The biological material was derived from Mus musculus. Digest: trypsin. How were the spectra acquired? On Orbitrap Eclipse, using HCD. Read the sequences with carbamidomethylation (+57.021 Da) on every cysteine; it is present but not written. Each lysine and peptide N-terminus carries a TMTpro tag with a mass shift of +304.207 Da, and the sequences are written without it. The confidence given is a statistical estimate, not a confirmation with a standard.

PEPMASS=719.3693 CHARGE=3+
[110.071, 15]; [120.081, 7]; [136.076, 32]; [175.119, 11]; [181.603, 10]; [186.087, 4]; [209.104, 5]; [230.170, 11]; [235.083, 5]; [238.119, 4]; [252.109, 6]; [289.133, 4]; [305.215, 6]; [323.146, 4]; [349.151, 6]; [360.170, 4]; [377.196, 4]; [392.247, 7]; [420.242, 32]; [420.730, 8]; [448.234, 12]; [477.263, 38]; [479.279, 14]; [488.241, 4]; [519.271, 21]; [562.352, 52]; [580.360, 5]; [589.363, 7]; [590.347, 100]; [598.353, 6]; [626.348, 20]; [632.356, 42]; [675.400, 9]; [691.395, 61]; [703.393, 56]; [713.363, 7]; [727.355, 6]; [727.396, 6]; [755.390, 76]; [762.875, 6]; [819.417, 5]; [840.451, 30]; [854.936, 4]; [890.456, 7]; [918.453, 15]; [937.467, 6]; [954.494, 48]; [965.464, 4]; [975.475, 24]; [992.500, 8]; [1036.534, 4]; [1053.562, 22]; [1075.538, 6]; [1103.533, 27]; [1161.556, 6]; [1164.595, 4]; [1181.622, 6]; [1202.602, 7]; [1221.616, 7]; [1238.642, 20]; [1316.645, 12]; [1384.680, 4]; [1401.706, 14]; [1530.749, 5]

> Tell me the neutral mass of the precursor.
With 1.00728 as the proton mass, (m/z − 1.00728) × 3 = 2155.086 Da.

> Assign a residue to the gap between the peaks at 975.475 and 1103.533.
Gap of 128.058 observed, consistent with residue mass 128.059 for glutamine (Q).

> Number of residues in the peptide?
Residue count: 17.

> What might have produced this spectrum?
SSFEYGQVNHALAAAMR
Certainty: confident

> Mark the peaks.
y1 = 175.119 | y3 = 377.196 | y4 = 448.234 | y5 = 519.271 | y6 = 632.356 | y7 = 703.393 | y8 = 840.451 | y8++ = 420.730 | y9 = 954.494 | y10 = 1053.562 | y11 = 1181.622 | y12 = 1238.642 | y13 = 1401.706 | y14 = 1530.749 | b1 = 392.247 | b2 = 479.279 | b3 = 626.348 | b4 = 755.390 | b5 = 918.453 | b6 = 975.475 | b7 = 1103.533 | b8 = 1202.602 | b9 = 1316.645 | b10++ = 727.355 | b11++ = 762.875 | b12++ = 819.417 | b13++ = 854.936 | b14++ = 890.456 | y2-NH3 = 289.133 | y3-NH3 = 360.170 | y9-NH3 = 937.467 | y10-NH3 = 1036.534 | y11-NH3 = 1164.595 | y12-NH3 = 1221.616 | y13-NH3 = 1384.680 | a3 = 598.353 | a4 = 727.396 | a7 = 1075.538 | precursor-H2O+++ = 713.363 | internal GQ = 186.087 | internal HA = 209.104 | internal NH = 252.109 | internal NHA = 323.146 | internal YGQ = 349.151 | imm(H) = 110.071 | imm(F) = 120.081 | imm(Y) = 136.076 | cleaved tag = 305.215

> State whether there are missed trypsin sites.
None.

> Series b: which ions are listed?
b1, b2, b3, b4, b5, b6, b7, b8, b9, b10, b11, b12, b13 and b14.

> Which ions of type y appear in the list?
y1, y3, y4, y5, y6, y7, y8, y9, y10, y11, y12, y13 and y14.

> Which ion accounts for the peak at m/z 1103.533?
m/z 1103.533 represents b7, namely the first 7 residues (SSFEYGQ), charge 1+.